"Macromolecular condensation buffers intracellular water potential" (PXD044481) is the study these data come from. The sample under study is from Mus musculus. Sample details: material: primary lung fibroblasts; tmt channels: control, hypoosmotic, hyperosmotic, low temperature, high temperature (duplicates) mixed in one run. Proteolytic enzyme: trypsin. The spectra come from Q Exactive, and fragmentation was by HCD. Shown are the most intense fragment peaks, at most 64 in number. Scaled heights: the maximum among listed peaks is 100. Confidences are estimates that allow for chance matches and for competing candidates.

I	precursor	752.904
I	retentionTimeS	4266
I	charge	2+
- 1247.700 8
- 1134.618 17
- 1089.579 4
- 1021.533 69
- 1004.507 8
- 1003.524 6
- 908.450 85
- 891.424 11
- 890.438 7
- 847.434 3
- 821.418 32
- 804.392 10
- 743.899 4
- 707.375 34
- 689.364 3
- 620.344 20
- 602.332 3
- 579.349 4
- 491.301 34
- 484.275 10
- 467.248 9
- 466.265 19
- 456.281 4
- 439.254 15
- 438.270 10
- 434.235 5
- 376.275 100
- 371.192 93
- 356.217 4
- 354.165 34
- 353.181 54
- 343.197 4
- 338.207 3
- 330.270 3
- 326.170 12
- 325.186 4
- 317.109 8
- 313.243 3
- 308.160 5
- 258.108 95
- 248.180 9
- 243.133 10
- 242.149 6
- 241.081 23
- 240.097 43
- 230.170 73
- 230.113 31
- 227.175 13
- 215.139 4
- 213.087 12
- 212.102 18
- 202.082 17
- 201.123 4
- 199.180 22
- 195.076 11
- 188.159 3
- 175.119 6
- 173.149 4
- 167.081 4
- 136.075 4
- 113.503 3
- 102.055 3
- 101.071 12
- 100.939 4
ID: QELILSNSEDK(tmt) 99%
Chemical formula: C61[13C]4H110N15[15N]O24
Theoretical neutral mass: 1503.7983 Da
Matched intensity: 87%
Cleavages seen: 9 of 10
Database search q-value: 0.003
Protein match: Coatomer subunit alpha (Copa, Q8CIE6)
Residues: 261-271
Taxon: Mus musculus
Measured neutral mass: 1503.793 Da
Order not shown by the fragments: Q1-E2
Marked peaks: {"101.071": "a_1", "102.055": "E immonium", "199.180": "internal-LI-CO", "201.123": "internal-LS", "202.082": "internal-SN", "215.139": "internal-EL-CO", "227.175": "internal-LI", "230.113": "a_2", "230.170": "cleaved tag", "240.097": "b_2-H2O", "241.081": "b_2-NH3", "243.133": "internal-EL", "258.108": "b_2", "338.207": "internal-ELI-H2O", "343.197": "a_3", "353.181": "b_3-H2O", "354.165": "b_3-NH3", "356.217": "internal-ELI", "371.192": "b_3", "376.275": "y_1", "456.281": "a_4", "466.265": "b_4-H2O", "467.248": "b_4-NH3", "484.275": "b_4", "491.301": "y_2", "579.349": "b_5-H2O", "602.332": "y_3-H2O", "620.344": "y_3", "689.364": "y_4-H2O", "707.375": "y_4", "743.899": "parent-H2O(2+)", "804.392": "y_5-NH3", "821.418": "y_5", "890.438": "y_6-H2O", "891.424": "y_6-NH3", "908.450": "y_6", "1003.524": "y_7-H2O", "1004.507": "y_7-NH3", "1021.533": "y_7", "1134.618": "y_8", "1247.700": "y_9"}